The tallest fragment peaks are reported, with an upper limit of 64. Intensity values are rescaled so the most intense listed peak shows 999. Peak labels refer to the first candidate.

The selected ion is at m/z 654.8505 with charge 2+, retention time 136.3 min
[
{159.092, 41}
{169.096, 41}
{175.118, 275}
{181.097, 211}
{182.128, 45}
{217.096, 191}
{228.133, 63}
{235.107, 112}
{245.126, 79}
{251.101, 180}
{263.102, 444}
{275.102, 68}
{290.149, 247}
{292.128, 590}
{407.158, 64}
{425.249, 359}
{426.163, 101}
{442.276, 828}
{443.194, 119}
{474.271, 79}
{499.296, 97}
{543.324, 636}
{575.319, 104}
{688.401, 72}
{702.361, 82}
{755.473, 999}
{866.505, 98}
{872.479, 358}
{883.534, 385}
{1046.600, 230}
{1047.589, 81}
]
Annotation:
175.12	y1
442.28	y4
543.32	y5
755.47	y7
883.53	y8
1046.60	y9
263.10	b2
426.16	b3
425.25	y4-NH3
866.51	y8-NH3
235.11	a2
228.13	internal-QV
292.13	internal-YQ
407.16	internal-DYQ
Matches:
1. FDYQVLTPGLR (0.99)
Error: -0.7 ppm
Cleavages seen: 6 of 10
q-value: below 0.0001
Source protein: Catabolite repression control protein (crc, G3XDB0)

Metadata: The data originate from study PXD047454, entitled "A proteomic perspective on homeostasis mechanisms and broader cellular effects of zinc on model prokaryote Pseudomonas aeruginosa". Taxon: Pseudomonas aeruginosa PAO1. Cell pellets lysed in HEPES/SDS, benzonase, DTT/iodoacetamide, magnetic bead (SP3-like) clean-up, trypsin digestion; C18 nanoLC 240-min gradient on Q Exactive, DDA top10 and DIA 24 m/z windows. Sample conditions: material: cells; medium: M9 minimal medium; time: 16 h (mid-log phase). The enzyme used for digestion was trypsin. Data were collected on Q Exactive.